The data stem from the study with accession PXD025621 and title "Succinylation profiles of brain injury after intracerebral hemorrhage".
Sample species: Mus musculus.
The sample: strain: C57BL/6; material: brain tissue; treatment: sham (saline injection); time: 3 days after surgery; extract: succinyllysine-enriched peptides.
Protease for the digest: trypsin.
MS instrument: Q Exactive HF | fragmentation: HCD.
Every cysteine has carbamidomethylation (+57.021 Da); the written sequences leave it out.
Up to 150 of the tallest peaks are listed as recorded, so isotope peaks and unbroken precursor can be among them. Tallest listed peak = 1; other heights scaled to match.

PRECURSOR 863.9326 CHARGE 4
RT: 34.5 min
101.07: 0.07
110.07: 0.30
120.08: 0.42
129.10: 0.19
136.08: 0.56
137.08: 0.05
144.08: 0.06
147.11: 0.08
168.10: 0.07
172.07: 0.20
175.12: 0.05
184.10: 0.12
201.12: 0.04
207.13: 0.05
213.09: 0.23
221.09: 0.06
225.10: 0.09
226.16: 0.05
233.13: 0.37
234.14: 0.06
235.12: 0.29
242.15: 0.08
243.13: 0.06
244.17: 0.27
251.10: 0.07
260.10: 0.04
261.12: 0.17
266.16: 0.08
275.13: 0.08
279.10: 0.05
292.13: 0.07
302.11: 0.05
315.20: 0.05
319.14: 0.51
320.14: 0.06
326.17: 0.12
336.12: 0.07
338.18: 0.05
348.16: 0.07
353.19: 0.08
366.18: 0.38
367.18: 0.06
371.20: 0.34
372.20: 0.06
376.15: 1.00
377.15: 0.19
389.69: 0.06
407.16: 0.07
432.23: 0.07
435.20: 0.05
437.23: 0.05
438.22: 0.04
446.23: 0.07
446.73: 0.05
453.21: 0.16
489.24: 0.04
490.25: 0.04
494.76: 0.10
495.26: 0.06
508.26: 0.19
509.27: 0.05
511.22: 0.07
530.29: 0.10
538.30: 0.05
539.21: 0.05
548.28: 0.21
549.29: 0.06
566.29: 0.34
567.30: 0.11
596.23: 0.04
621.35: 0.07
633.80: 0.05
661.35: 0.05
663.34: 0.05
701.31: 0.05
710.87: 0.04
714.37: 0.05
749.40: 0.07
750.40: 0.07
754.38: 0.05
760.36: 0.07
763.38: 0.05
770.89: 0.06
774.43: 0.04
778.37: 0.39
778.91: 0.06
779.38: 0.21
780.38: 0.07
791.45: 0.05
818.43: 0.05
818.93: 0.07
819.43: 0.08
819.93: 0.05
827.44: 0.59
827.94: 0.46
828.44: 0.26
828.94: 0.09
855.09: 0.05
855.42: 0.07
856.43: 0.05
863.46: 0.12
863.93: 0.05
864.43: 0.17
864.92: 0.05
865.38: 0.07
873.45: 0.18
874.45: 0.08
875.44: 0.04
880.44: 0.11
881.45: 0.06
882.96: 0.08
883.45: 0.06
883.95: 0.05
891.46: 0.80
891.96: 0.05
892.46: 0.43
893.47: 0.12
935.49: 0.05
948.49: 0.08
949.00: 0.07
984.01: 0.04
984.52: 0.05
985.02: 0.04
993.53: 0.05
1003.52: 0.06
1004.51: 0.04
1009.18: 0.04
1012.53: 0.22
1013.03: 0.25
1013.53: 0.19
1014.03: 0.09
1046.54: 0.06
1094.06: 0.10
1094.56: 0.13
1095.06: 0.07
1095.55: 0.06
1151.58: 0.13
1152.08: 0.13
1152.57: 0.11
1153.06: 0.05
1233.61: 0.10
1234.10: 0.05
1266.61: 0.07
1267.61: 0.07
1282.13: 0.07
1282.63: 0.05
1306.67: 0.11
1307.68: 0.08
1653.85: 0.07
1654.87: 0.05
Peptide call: K[Succinyl]HSLPDLPYDYGALEPHINAQIMQLHHSK (90%)
Modifications: succinylation on K1; Calculated monoisotopic mass: 3451.6983 Da; Precursor mass error: +0.9 ppm; Intensity explained: 77%; From protein: Superoxide dismutase [Mn], mitochondrial (Sod2, P09671); Residues: 25-53; Protein's organism: Mus musculus; Specificity: one end was not made by the enzyme; Stretches of unproven order: K1-H2, L14-E15, H17-I18, N19-Q21
Ions assigned: 147.11 y1, 234.14 y2, 371.20 y3, 508.26 y4, 621.35 y5, 749.40 y6, 880.44 y7, 993.53 y8, 1306.67 y11, 778.91 y13²⁺, 1653.85 y14, 827.44 y14²⁺, 948.49 y16²⁺, 984.01 y17²⁺, 1012.53 y18²⁺, 1094.06 y19²⁺, 366.18 b2, 453.21 b3, 566.29 b4, 663.34 b5, 778.37 b6, 389.69 b6²⁺, 891.46 b7, 446.23 b7²⁺, 494.76 b8²⁺, 1151.58 b9, 1266.61 b10, 633.80 b10²⁺, 129.10 y1-H2O, 353.19 y3-H2O, 490.25 y4-H2O, 818.43 y14-H2O²⁺, 818.93 y14-NH3²⁺, 882.96 y15-H2O²⁺, 883.45 y15-NH3²⁺, 1003.52 y18-H2O²⁺, 435.20 b3-H2O, 548.28 b4-H2O, 760.36 b6-H2O, 873.45 b7-H2O, 437.23 b7-H2O²⁺, 201.12 a1, 338.18 a2, 538.30 a4, 863.46 a7, 863.93 prec⁴⁺, 207.13 internal PH-CO, 213.09 internal PD, 221.09 internal YG, 225.10 internal HS, 233.13 internal PY-CO, 235.12 internal PH, 242.15 internal QI, 243.13 internal LE, 251.10 internal YD-CO, 261.12 internal PY, 275.13 internal HH, 279.10 internal YD, 292.13 internal YGA, 326.17 internal LPD, 336.12 internal DYG, 376.15 internal PYD, 407.16 internal DYGA, 489.24 internal DLPY, 539.21 internal PYDY, 596.23 internal PYDYG, 701.31 internal PDLPYD, 101.07 Q immonium, 110.07 H immonium, 136.08 Y immonium, 137.08 Y immonium M+1, 367.18 b2 M+1, 372.20 y3 M+1, 377.15 internal PYD M+1, 446.73 b7²⁺ M+1, 495.26 b8²⁺ M+1, 509.27 y4 M+1, 549.29 b4-H2O M+1, 567.30 b4 M+1, 779.38 b6 M+1, 780.38 b6 M+2, 819.43 y14-NH3²⁺ M+1, 819.93 y14-NH3²⁺ M+2, 827.94 y14²⁺ M+1, 828.44 y14²⁺ M+2, 828.94 y14²⁺ M+3, 874.45 b7-H2O M+1, 881.45 y7 M+1, 883.95 y15-NH3²⁺ M+1, 892.46 b7 M+1, 893.47 b7 M+2, 949.00 y16²⁺ M+1, 984.52 y17²⁺ M+1, 985.02 y17²⁺ M+2, 1013.03 y18²⁺ M+1, 1013.53 y18²⁺ M+2, 1014.03 y18²⁺ M+3, 1094.56 y19²⁺ M+1, 1095.06 y19²⁺ M+2, 1095.55 y19²⁺ M+3, 1267.61 b10 M+1, 1307.68 y11 M+1